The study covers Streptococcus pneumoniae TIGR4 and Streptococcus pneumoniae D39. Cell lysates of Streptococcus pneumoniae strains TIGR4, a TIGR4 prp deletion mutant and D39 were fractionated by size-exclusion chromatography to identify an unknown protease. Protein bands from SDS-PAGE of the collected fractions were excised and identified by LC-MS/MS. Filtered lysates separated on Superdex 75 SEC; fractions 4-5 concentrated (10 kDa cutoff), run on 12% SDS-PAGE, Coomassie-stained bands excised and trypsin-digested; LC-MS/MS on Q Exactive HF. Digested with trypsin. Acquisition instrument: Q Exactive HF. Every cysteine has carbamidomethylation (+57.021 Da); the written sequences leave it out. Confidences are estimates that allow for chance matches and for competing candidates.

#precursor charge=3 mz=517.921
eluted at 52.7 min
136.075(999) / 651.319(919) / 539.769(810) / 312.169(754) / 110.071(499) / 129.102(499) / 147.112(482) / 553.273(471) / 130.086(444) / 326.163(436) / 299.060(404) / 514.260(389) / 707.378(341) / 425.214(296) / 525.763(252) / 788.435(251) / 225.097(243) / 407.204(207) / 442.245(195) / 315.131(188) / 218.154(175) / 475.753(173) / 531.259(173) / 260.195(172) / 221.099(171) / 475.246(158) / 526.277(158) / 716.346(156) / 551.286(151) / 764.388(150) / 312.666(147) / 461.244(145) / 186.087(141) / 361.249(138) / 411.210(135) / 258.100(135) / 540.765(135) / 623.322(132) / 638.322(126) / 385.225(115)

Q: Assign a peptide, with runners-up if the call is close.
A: HSSIQYEGVTTMAK
Probability: 0.99

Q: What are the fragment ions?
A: 147.11 -> y1, 218.15 -> y2, 551.29 -> y5, 707.38 -> y7, 225.10 -> b2, 425.21 -> b4, 553.27 -> b5, 716.35 -> b6, 129.10 -> y1-18, 130.09 -> y1-17, 407.20 -> b4-18, 110.07 -> imm. H, 136.08 -> imm. Y

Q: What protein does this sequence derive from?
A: Formate acetyltransferase (pflB, A0A0H2ZQE4, Streptococcus pneumoniae), residues 391 to 404.